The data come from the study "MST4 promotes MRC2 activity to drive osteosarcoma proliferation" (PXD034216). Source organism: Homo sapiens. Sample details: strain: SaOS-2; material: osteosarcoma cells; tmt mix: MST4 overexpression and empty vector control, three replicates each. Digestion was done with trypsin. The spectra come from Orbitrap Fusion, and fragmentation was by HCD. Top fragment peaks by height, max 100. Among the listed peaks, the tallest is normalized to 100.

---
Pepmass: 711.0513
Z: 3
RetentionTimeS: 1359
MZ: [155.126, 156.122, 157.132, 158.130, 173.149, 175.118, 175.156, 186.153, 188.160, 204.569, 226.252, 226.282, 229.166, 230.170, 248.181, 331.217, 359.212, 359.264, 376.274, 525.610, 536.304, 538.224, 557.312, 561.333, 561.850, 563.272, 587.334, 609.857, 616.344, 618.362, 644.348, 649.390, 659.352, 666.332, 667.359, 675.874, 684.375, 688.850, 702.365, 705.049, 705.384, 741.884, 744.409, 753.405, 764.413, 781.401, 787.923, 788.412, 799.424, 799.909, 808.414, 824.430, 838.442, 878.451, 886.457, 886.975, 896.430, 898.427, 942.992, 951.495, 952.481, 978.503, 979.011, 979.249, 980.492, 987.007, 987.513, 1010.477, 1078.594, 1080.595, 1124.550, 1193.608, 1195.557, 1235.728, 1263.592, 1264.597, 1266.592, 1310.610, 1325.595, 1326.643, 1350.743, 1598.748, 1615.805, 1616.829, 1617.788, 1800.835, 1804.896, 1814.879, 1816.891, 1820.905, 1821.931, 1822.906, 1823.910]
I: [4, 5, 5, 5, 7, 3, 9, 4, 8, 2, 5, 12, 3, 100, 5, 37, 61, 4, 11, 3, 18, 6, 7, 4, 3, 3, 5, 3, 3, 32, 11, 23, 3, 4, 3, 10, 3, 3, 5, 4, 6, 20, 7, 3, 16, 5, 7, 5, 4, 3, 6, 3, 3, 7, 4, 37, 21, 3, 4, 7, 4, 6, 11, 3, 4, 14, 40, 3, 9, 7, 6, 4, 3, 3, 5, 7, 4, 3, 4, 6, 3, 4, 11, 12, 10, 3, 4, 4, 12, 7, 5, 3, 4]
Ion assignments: 376.274: y1, 536.304: y2, 649.390: y3, 764.413: y4, 561.333: y5^2, 1235.728: y6, 618.362: y6^2, 1350.743: y7, 675.874: y7^2, 744.409: y8^2, 787.923: y9^2, 838.442: y10^2, 886.975: y11^2, 359.212: b1, 557.312: b3, 644.348: b4, 781.401: b5, 896.430: b6, 1010.477: b7, 684.375: b8^2, 741.884: b9^2, 878.451: b11^2, 609.857: y6-17^2, 667.359: y7-17^2, 331.217: a1, 753.405: a5, 705.049: prec-18^3, 705.384: prec-17^3, 538.224: int(PTSHD), 587.334: int(DNK[TMT6plex]), 702.365: int(DNK[TMT6plex]D), 230.170: whole tag
Best hit: [TMT6plex]-EPTSHDNK[TMT6plex]DIC[Carbamidomethyl]K[TMT6plex]
Probability correct: 99%
Close rivals: none in contention
Modified residues: a TMT 6/10/11-plex tag on the N-terminus, a TMT 6/10/11-plex tag on K8, carbamidomethylation on C11 and a TMT 6/10/11-plex tag on K12 | Elemental formula: C82[13C]12H154N21[15N]3O29S | Precursor mass error: -1.3 ppm | Backbone bonds with an ion: 11 of 11 | Source protein: E3 SUMO-protein ligase RanBP2 (RANBP2, P49792) | Location: 1325-1336 | Organism: Homo sapiens | Precursor neutral mass: 2130.132 Da